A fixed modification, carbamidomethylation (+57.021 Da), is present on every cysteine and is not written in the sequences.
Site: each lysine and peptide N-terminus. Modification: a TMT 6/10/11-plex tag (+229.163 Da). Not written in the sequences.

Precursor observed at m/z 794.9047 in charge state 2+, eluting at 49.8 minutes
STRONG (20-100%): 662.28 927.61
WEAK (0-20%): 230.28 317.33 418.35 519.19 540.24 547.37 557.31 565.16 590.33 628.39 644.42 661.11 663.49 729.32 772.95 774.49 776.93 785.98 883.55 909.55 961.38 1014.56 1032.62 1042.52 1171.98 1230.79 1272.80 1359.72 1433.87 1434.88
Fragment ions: {"557.31": "y5", "628.39": "y6 +A", "927.61": "y9 +PTT", "1042.52": "y10 +D", "1272.80": "y12 +TE", "317.33": "b1 +S", "418.35": "b2 +T", "547.37": "b3 +E", "662.28": "b4 +D", "1032.62": "b8", "1230.79": "b10 +PT", "909.55": "y9-H2O", "644.42": "b4-H2O", "1014.56": "b8-H2O", "785.98": "prec-H2O^2"}
Call: STEDPTTAPTPSR
Match confidence: 99%
Alternatives: nothing close
Chemical formula: C63[13C]4H110N17[15N]O26
Cleavages seen: 7 of 12
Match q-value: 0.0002
Taxon: Paratrimastix pyriformis

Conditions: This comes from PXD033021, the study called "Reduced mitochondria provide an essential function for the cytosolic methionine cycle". The sample originates from Paratrimastix pyriformis. The sample: material: cells; tmt channels: differential centrifugation subcellular fractions (LOPIT). Protease for the digest: trypsin. MS/MS on Orbitrap Fusion, fragmentation by CID. Fragment tolerance: 0.5 m/z.